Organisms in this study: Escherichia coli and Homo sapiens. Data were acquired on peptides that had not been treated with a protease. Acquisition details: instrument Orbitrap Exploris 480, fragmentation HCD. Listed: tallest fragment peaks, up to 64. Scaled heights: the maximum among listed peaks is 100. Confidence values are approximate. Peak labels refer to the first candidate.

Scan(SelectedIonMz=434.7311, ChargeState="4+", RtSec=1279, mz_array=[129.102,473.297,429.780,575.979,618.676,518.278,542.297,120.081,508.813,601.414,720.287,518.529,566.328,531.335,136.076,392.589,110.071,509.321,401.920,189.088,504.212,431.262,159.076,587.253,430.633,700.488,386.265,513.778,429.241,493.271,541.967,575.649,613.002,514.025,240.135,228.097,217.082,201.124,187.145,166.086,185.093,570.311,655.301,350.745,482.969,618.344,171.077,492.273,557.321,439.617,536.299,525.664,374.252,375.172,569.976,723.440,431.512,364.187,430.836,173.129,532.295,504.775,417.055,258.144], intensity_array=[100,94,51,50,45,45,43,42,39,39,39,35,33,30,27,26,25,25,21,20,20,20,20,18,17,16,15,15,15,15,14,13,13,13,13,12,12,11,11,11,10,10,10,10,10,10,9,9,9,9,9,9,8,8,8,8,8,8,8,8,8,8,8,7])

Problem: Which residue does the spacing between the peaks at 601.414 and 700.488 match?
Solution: The residue matching the gap of 99.074 is valine (V), residue mass 99.068.

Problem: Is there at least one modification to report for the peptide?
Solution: The answer is no.

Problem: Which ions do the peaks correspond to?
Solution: 374.252: y3 | 601.414: y5 | 700.488: y6 | 350.745: y6²⁺ | 386.265: y7²⁺ | 429.780: y8²⁺ | 473.297: y9²⁺ | 508.813: y10²⁺ | 566.328: y11²⁺ | 375.172: b3 | 504.212: b4 | 720.287: b6 | 557.321: y11-H2O²⁺ | 587.253: b5-H2O | 240.135: int SAV-H2O | 258.144: int SAV

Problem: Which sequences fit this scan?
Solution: KMDETDASSAVKVKRA
ID confidence: firm, 99%